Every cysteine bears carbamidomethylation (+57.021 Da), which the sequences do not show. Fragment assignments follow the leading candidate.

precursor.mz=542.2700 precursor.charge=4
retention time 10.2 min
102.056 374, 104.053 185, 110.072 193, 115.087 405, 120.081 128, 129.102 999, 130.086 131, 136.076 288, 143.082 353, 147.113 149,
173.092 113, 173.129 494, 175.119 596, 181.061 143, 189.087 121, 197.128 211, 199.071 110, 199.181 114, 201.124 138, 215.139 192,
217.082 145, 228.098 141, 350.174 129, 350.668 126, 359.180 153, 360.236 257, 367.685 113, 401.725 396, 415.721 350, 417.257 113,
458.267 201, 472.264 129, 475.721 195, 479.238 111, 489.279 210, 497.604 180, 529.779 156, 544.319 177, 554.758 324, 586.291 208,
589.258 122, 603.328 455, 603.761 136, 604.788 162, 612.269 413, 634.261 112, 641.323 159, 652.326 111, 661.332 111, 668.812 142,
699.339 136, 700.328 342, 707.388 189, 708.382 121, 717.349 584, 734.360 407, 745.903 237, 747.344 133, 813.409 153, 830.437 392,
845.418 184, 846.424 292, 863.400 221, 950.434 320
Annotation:
175.119 y(1)
360.236 y(3)
489.279 y(4)
603.328 y(5)
734.360 y(6)
367.685 y(6) 2+
863.400 y(7)
950.434 y(8)
475.721 y(8) 2+
554.758 y(10) 2+
612.269 y(11) 2+
668.812 y(12) 2+
717.349 b(6)
359.180 b(6) 2+
830.437 b(7)
415.721 b(7) 2+
472.264 b(8) 2+
529.779 b(9) 2+
652.326 b(12) 2+
586.291 y(5)-NH3
603.761 y(11)-NH3 2+
699.339 b(6)-H2O
700.328 b(6)-NH3
350.174 b(6)-H2O 2+
350.668 b(6)-NH3 2+
813.409 b(7)-NH3
189.087 internal TS
199.071 internal SE-H2O
217.082 internal SE
102.056 imm(E)
104.053 imm(M)
Suggested sequence: KSRSEEIIDGTSEMNEGKR
P(correct): 0.90
Theoretical neutral mass: 2165.0383 Da | Precursor mass error: +5.8 ppm | Intensity explained: 52% | Backbone bonds with an ion: 11 of 18 | Protein match: Sp110 nuclear body protein (SP110, Q9HB58) | Residues: 345-363 | Organism: Homo sapiens | Order not shown by the fragments: K1-E6, G10-T11, G17-K18

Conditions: Source organism: Homo sapiens. The proteins underwent trypsin digestion. The technique used to fragment the peptides was HCD.